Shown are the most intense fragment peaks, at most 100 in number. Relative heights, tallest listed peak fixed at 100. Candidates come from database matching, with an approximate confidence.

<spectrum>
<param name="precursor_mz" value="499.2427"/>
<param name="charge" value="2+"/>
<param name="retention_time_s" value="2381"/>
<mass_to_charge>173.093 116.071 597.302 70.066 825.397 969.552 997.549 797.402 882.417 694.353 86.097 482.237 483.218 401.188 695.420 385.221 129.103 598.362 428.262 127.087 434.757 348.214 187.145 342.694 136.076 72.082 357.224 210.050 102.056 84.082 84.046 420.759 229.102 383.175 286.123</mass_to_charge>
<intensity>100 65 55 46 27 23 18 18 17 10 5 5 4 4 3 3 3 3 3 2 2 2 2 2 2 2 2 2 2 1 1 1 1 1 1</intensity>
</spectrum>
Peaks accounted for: 116.071 = y1 +P, 173.093 = y2 +G, 401.188 = y4 +PM, 385.221 = b3 +REV, 597.302 = b5 +DP, 694.353 = b6 +P, 825.397 = b7 +M, 882.417 = b8 +G, 286.123 = y3-18, 383.175 = y4-18, 482.237 = b4-18, 483.218 = b4-17, 357.224 = a3, 797.402 = a7, 229.102 = internal PM, 70.066 = imm P, 72.082 = imm V, 84.046 = imm E-18, 102.056 = imm E
Peptide: REVDPPMGP - confident, 99%
Chemical formula: C42H68N12O14S; Calculated monoisotopic mass: 996.4699 Da; Precursor error: +1.0 ppm; Intensity explained: 83%; Bond coverage: 5 of 8; Protein: B-cell CLL/lymphoma 9-like protein (BCL9L, Q86UU0); Protein positions: 759-767; Taxon: Homo sapiens; Residues whose order the peaks leave open: R1-V3, D4-P5

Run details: The biological material was derived from Homo sapiens. Sample conditions: material: ovarian tumor tissue; clinical group: high-grade serous ovarian carcinoma; extract: MHC class I immunoprecipitated peptides (W6/32). Note that the peptides were measured with no protease digestion. Spectra from Q Exactive HF.